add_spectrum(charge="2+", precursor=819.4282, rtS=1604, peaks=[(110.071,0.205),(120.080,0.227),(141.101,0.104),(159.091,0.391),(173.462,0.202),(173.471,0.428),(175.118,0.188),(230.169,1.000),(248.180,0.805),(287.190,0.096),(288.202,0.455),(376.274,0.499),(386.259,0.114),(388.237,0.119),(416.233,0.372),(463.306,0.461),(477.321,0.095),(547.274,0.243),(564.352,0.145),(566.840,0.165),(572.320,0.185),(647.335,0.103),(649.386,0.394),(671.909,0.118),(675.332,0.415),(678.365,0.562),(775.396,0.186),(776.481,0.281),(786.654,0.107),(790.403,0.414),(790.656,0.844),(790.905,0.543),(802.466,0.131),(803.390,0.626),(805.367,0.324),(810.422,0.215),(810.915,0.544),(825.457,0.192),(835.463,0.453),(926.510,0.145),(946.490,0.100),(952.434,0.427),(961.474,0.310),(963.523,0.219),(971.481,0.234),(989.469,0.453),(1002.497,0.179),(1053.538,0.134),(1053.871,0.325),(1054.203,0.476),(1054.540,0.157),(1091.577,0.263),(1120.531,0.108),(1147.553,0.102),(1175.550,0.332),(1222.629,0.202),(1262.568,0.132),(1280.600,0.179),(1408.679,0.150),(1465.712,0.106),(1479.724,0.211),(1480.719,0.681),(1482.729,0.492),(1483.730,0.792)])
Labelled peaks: {"376.27": "y1+ +K[+229.1629]", "463.31": "y2+ +S", "649.39": "y3+ +W", "835.46": "y4+ +W", "963.52": "y5+ +Q", "1091.58": "y6+ +Q", "1222.63": "y7+ +M", "287.19": "b1+ +[+229.1629]-G", "416.23": "b2+ +E", "547.27": "b3+ +M", "675.33": "b4+ +Q", "803.39": "b5+ +Q", "989.47": "b6+ +W", "1175.55": "b7+ +W", "1262.57": "b8+ +S", "946.49": "y5-NH3+", "388.24": "a2+", "647.34": "a4+", "775.40": "a5+", "961.47": "a6+", "1147.55": "a7+", "810.42": "p-H2O++", "810.92": "p-NH3++", "159.09": "W immonium", "230.17": "whole tag"}
Top candidate: [+229.1629]-GEMQQWWSK[+229.1629]
Probability: 0.99
Modified residues: a TMT 6/10/11-plex tag on the N-terminus and a TMT 6/10/11-plex tag on K9
Chemical formula: C69[13C]8H114N16[15N]2O19S
Calculated monoisotopic mass: 1636.8437 Da
Precursor mass error: -1.2 ppm
Bonds covered: 8 of 8
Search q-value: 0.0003
Measured neutral mass: 1636.842 Da

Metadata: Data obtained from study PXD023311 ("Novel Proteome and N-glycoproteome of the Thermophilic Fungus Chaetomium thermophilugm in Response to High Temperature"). Biological source: Thermochaetoides thermophila. Recorded for this sample: strain: CGMCC 3.17990; material: mycelium; medium: CCM medium; time: 3 days growth; temperature: 30, 50 and 55 °C mixed in one TMT set; fraction: 13. Cleavage enzyme: trypsin. Precursors were fragmented using HCD; instrument: Q Exactive Plus.